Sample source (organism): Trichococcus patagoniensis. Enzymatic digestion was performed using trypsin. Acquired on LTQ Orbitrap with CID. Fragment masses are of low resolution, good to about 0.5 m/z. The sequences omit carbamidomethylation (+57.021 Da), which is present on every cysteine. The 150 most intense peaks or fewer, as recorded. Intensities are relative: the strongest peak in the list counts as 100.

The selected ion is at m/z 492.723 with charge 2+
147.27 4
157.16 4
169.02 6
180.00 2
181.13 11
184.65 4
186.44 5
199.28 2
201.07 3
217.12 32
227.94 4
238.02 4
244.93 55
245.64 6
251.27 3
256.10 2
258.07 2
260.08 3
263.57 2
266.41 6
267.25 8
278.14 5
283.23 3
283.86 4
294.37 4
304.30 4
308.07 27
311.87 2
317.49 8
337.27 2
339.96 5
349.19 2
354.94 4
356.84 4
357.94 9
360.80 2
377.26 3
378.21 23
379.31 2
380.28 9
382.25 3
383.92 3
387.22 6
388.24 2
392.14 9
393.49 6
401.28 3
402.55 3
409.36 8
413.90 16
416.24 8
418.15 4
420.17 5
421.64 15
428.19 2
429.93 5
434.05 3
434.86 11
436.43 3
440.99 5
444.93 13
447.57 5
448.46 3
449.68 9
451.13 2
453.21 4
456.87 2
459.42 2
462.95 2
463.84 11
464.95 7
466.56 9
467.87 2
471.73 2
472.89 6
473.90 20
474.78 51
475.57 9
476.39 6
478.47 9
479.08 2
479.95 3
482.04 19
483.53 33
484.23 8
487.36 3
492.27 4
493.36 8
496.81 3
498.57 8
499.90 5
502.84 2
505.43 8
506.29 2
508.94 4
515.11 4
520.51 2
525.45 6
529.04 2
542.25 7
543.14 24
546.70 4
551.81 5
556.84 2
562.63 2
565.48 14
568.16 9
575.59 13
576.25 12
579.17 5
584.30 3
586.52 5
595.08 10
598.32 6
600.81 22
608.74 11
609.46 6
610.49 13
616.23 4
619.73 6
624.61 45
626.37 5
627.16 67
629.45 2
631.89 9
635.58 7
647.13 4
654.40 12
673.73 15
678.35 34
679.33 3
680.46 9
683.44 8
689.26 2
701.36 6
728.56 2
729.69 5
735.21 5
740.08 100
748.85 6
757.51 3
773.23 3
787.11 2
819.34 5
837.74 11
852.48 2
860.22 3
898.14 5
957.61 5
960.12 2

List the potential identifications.
DELYDAMK (confidence 0.95)

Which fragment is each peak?
217.12 a2, 244.93 b2, 278.14 y2, 339.96 b3-H2O, 357.94 b3, 483.53 precursor-H2O++, 627.16 y5, 689.26 b6-H2O, 740.08 y6

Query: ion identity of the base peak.
m/z 740.08 represents y6, namely the last 6 residues (LYDAMK), charge 1+.

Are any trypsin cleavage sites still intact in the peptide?
Count: 0.

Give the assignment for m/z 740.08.
The peak at m/z 740.08 is assigned to y6, which represents the last 6 residues (LYDAMK), charge 1+.